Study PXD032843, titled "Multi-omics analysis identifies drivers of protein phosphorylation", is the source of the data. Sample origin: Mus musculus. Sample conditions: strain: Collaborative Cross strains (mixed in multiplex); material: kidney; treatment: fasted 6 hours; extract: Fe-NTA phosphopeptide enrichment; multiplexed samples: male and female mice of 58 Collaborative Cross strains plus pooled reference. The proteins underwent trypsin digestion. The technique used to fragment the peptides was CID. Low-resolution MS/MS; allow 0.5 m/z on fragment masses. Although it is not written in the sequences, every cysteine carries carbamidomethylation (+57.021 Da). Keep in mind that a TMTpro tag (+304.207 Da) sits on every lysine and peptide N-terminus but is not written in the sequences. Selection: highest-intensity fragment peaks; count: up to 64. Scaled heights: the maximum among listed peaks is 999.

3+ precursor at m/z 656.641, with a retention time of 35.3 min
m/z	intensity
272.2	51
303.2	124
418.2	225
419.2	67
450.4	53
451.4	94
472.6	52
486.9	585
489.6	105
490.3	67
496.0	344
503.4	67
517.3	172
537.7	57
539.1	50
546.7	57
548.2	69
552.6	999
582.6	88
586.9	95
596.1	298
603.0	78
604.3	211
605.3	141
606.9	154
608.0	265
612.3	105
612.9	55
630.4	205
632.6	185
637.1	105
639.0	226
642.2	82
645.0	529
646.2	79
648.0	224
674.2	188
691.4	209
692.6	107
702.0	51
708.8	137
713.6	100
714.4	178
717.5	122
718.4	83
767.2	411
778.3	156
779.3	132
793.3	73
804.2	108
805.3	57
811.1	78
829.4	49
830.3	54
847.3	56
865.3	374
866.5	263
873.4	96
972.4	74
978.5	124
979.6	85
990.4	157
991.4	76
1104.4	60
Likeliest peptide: SGS[Phospho]GMSVISSSSVDQR
How sure: 75%
Competing matches: S[Phospho]GSGMSVISSSSVDQR (prob. 25%)
The fragments leave the site open.
Organism: Mus musculus
Observed mass: 1966.901 Da
Assignments (first sequence): 552.6 (b8 2+) | 865.3 (y8) | 596.1 (b9 2+) | 866.5 (y8 M+1) | 418.2 (y3) | 604.3 (y5) | 691.4 (y6) | 630.4 (b10-H2O 2+) | 517.3 (y4) | 990.4 (b7) | 778.3 (y7) | 303.2 (y2) | 978.5 (y9) | 804.2 (b5) | 692.6 (y6 M+1) | 489.6 (y9 2+) | 873.4 (b6-H2O) | 586.9 (b9-H2O 2+) | 582.6 (y11 2+) | 979.6 (y9 M+1) | 991.4 (b7 M+1) | 972.4 (b7-H2O) | 793.3 (b6-H3PO4) | 419.2 (y3 M+1) | 503.4 (b8-H3PO4 2+) | 805.3 (b5 M+1) | 546.7 (b9-H3PO4 2+) | 847.3 (y8-H2O) | 539.1 (y10 2+)